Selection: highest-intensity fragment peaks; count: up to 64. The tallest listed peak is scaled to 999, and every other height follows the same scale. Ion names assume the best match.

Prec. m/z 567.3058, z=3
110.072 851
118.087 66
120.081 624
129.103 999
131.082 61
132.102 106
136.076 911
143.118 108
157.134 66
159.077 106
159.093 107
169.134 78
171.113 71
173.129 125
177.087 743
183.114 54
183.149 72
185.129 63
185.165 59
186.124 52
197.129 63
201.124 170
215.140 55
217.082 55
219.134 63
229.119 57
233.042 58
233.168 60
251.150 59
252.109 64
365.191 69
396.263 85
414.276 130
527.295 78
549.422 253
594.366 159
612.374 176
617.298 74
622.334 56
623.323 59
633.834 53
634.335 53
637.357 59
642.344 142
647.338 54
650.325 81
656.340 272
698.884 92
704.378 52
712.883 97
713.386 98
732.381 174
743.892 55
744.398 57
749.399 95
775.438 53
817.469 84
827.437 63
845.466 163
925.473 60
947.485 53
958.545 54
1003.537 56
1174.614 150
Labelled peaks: 177.087 y2, 925.473 y9, 414.276 b4, 612.374 b6, 775.438 b7, 947.485 b9, 1174.614 b11, 656.340 b12 2+, 712.883 b13 2+, 159.077 y2-H2O, 622.334 y6-H2O, 396.263 b4-H2O, 594.366 b6-H2O, 647.338 b12-H2O 2+, 157.134 internal-LA-CO, 185.129 internal-LA, 201.124 internal-DL-CO, 229.119 internal-DL, 251.150 internal-HL, 252.109 internal-NH, 110.072 imm H, 136.076 imm Y, 713.386 b13 2+ 13C
Candidate: KLATPTYGDLNHLVSA
Conf.: confident
Also possible: nothing close
Mods: none
Precursor error: +0.9 ppm
Matched intensity: 49%
From protein: Tubulin beta-3 chain (TUBB3, Q13509)
Location: 216-231
Organism: Homo sapiens
Neutral mass: 1698.896 Da
Stretches of unproven order: K1-T4, P5-T6, G8-D9, L10-N11, S15-A16

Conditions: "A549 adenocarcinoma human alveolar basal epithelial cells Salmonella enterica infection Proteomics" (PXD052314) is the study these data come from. Species listed for the study: Escherichia coli and Homo sapiens. Sample details: strain: A549; material: cells. The peptides under study were measured in the absence of a protease digestion step. For these measurements the instrument was Orbitrap Exploris 480 and fragmentation was done by HCD.